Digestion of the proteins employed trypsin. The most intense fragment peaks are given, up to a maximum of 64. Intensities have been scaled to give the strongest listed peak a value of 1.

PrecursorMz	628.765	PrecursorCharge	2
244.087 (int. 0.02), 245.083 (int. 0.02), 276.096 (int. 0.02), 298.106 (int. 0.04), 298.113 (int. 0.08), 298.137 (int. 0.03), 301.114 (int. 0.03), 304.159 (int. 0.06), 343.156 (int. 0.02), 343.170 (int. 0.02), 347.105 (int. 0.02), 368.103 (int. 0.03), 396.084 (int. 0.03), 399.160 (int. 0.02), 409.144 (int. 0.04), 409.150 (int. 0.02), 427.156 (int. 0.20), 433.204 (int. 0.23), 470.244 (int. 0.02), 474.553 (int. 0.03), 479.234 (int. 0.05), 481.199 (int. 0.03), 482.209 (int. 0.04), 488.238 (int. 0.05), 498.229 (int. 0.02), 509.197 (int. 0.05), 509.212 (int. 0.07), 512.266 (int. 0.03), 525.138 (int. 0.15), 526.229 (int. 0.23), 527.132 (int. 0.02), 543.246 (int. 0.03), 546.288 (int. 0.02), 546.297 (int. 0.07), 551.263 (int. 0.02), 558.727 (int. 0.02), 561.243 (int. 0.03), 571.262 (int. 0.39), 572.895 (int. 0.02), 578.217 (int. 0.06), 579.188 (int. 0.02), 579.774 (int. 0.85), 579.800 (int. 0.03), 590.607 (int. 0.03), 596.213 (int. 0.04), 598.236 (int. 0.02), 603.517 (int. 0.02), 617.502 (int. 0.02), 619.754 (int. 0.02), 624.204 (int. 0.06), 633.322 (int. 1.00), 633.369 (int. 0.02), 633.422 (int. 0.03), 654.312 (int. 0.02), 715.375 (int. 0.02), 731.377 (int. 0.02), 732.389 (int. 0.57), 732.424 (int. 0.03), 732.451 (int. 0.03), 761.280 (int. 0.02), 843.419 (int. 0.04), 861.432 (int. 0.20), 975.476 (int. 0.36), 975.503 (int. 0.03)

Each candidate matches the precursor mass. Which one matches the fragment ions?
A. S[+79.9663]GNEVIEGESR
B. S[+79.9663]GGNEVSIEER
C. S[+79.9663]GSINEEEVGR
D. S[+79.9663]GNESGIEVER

Candidate B, S[+79.9663]GGNEVSIEER.

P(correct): 99%
Fragment annotation:
b4-H3PO4	298.113
GNE internal	301.114
y2	304.159
b5-H3PO4	427.156
y3	433.204
y8-H2O^2+	479.234
y8^2+	488.238
b5	525.138
b6-H3PO4	526.229
y4	546.288
prec-H3PO4^2+	579.774
prec-H2O^2+	619.754
b6	624.204
y5	633.322
y6	732.389
y7-H2O	843.419
y7	861.432
y8	975.476